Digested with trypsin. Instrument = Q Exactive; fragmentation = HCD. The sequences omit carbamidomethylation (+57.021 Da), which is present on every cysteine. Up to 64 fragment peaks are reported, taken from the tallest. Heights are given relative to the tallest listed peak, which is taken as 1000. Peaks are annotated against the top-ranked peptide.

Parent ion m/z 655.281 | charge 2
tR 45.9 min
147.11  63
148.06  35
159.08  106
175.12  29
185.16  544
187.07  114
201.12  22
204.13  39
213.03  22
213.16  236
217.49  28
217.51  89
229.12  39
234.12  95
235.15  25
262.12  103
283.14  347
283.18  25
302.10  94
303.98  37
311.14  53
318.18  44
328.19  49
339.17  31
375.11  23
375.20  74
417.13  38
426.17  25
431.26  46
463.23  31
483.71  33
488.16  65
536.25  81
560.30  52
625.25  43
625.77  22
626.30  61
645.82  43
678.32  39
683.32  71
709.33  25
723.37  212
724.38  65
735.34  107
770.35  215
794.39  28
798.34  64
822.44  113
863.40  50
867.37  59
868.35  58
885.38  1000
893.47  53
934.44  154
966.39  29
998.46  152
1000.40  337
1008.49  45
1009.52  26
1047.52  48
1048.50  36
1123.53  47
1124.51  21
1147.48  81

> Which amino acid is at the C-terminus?
Lysine (K)

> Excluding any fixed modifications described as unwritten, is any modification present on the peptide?
No, none to report.

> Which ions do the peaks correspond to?
y1 = 147.11; y4 = 463.23; y5 = 626.30; y7 = 798.34; y8 = 885.38; b2 = 311.14; y2-17 = 201.12; y8-18 = 867.37; y8-17 = 868.35; a2 = 283.14

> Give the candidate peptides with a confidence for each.
YFNSGDYNMAK
Assignment confidence: confident, 99%
Likely interfering peptide: NFIAQGPYENR/2 at m/z 654.82, with y1 = 175.12; b2 = 262.12; b3 = 375.20; y5 = 678.32; y6 = 735.34; y7 = 863.40; y8 = 934.44; y9 = 1047.52